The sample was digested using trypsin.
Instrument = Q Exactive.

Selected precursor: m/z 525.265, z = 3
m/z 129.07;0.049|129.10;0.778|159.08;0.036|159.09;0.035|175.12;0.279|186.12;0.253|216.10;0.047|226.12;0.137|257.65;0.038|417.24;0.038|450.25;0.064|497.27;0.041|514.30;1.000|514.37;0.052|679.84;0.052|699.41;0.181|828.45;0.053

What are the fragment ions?
mz,ion
175.12,y(1)
186.12,internal-GK
216.10,b(2)
257.65,y(4)²⁺
417.24,y(3)
450.25,y(8)²⁺
497.27,y(4)-NH3
514.30,y(4)
679.84,y(12)²⁺
699.41,y(6)
828.45,y(7)

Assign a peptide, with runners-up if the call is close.
* TNKDTDAEGKPLER	99%

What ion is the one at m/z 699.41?
Peak at m/z 699.41, assigned y(6): the last 6 residues (GKPLER), charge 1+.